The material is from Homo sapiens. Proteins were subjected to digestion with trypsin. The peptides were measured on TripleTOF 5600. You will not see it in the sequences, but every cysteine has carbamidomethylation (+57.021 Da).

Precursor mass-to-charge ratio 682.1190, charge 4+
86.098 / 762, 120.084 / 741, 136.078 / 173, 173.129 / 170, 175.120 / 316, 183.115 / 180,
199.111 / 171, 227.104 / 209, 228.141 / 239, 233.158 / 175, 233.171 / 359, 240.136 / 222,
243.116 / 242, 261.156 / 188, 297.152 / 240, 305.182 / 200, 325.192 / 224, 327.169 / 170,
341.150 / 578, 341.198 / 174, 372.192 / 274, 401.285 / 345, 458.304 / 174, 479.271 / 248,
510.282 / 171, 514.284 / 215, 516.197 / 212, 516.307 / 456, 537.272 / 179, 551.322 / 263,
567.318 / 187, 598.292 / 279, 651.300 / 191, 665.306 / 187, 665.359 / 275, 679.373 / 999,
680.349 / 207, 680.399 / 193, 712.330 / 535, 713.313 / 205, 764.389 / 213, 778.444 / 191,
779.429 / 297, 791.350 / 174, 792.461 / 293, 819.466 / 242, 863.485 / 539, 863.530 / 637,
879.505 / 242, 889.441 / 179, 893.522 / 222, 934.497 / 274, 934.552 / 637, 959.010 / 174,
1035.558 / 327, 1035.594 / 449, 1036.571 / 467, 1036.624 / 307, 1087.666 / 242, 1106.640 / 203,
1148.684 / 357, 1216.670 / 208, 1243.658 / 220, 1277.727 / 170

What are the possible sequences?
* GSLNPENPVQVSINQLTAAIYDLLR (0.99)

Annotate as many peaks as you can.
175.120 is y1, 401.285 is y3, 516.307 is y4, 679.373 is y5, 792.461 is y6, 863.485 is y7, 934.552 is y8, 1035.594 is y9, 1148.684 is y10, 372.192 is b4, 598.292 is b6, 712.330 is b7, 240.136 is b3-H2O, 537.272 is int. PENPV, 86.098 is imm(L/I), 136.078 is imm(Y)